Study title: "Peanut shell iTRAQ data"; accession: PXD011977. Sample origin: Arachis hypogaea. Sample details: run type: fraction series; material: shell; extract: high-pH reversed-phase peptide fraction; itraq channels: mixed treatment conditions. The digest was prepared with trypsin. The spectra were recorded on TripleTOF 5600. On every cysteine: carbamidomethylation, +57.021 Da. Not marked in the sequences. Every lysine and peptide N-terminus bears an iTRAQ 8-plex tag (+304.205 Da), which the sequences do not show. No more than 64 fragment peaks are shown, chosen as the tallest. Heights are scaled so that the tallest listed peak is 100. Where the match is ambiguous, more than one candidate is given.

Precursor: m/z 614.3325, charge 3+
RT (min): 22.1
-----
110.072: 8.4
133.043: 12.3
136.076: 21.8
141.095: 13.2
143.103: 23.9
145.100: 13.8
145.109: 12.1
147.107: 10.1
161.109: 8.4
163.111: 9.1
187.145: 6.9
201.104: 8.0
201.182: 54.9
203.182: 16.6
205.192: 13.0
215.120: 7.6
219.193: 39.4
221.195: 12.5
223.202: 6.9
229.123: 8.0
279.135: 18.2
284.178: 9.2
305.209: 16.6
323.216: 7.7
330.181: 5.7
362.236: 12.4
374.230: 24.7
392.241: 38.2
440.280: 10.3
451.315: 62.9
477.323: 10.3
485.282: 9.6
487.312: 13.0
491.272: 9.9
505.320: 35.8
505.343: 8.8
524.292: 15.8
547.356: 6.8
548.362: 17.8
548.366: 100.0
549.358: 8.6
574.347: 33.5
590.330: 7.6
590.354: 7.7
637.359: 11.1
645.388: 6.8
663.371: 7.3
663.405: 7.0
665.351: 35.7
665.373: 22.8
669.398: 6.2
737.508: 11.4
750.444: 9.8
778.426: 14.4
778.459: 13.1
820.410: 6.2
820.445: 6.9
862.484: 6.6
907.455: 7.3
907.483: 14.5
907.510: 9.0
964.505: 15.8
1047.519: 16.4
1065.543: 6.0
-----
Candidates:
- SLCLEGTLDPK: 0.99
Elemental formula: C66[13C]14H137N19[15N]2O25S
Neutral mass: 1839.976 Da
Annotation: imm. C(cam) 133.04, intact tag 305.21, b1 392.24, y1 451.32, a2 477.32, b2-H2O 487.31, b2 505.32, y2 548.37, a3 637.36, y3-H2O 645.39, y3 663.41, b3 665.35, a4 750.44, b4 778.46, b5 907.48, b6 964.51, b7-H2O 1047.52, b7 1065.54